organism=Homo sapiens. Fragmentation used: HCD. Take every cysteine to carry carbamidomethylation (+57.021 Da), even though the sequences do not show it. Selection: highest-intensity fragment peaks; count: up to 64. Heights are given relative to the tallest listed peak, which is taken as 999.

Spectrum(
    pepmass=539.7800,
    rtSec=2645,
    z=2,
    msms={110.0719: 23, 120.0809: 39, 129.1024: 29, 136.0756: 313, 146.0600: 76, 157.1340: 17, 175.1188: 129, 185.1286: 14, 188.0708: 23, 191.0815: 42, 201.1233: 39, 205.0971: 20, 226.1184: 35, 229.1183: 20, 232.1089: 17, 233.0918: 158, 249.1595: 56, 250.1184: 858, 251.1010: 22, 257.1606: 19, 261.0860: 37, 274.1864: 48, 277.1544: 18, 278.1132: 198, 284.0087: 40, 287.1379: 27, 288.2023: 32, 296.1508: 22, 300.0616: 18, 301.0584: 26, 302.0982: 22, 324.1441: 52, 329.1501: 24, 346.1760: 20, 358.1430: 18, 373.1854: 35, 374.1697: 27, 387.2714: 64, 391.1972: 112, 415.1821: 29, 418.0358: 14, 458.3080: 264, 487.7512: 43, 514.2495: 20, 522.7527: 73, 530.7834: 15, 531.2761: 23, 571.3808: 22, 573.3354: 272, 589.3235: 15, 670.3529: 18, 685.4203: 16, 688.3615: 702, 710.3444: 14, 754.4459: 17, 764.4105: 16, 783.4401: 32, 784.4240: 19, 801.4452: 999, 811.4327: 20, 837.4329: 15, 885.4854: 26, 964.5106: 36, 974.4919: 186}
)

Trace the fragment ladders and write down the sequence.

Neutral mass 1077.545 Da (precursor m/z 539.7800, 2+).

From a start of water plus a proton (19.018), the y ions read from the C-terminal end:
y1 175.1188: +156.1010 = R
y2 274.1864: +99.0676 = V
y3 387.2714: +113.0850 = L/I
y4 458.3080: +71.0366 = A
y5 573.3354: +115.0274 = D
y6 688.3615: +115.0261 = D
y7 801.4452: +113.0837 = L/I
y8 964.5106: +163.0654 = Y
MH+ - last y ion: 114.04 = N

Beginning at a proton (1.007), read the b ions from the N-terminus:
b2 278.1132: +277.1059 = possibly N + Y
b3 391.1972: +113.0840 = L/I

NYLDDALVR matches; calculated mass 1077.545 Da. The steps do not tell L from I, so the letters chosen there are not shown by the ladders.

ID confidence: 99%
Ions assigned: 175.1188 is y1, 274.1864 is y2, 387.2714 is y3, 458.3080 is y4, 573.3354 is y5, 688.3615 is y6, 801.4452 is y7, 964.5106 is y8, 278.1132 is b2, 391.1972 is b3, 257.1606 is y2-NH3, 670.3529 is y6-H2O, 783.4401 is y7-H2O, 784.4240 is y7-NH3, 261.0860 is b2-NH3, 373.1854 is b3-H2O, 374.1697 is b3-NH3, 250.1184 is a2, 157.1340 is int. AL-CO, 185.1286 is int. AL, 201.1233 is int. LD-CO, 229.1183 is int. LD, 249.1595 is int. YL-CO, 277.1544 is int. YL, 302.0982 is int. DDA, 415.1821 is int. LDDA, 136.0756 is imm Y